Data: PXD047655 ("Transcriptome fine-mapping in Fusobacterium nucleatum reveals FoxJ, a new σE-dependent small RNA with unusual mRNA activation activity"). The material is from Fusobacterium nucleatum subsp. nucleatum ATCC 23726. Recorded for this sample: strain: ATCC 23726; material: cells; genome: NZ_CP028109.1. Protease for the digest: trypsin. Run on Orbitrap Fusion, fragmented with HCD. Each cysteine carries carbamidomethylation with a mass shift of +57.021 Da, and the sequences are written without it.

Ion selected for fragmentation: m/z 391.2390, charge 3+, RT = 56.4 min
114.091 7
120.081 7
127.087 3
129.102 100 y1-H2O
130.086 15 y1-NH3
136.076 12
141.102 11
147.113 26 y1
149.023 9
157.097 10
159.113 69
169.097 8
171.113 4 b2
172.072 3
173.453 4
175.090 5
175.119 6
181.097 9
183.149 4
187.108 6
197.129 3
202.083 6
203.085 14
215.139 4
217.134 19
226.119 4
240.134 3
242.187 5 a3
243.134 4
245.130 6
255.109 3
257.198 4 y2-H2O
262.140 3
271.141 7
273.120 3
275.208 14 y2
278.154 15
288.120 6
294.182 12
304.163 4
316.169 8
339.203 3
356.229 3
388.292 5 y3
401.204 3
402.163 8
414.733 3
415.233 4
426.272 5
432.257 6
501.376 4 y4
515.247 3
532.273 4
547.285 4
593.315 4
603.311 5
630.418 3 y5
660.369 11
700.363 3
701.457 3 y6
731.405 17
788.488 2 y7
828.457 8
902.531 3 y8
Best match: LGVNSAEIIKK, 90%
Theoretical neutral mass: 1170.6972 Da
Share of listed intensity explained: 32%
Bonds covered: 9 of 10
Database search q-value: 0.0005
Protein's organism: Fusobacterium nucleatum
Observed mass: 1170.695 Da
Stretches of unproven order: L1-G2
Probable co-eluting peptide: GVSVPALDREK (3+, m/z 390.89): 157.097: b2, 432.257: y3, 547.285: y4, 660.369: y5, 731.405: y6, 828.457: y7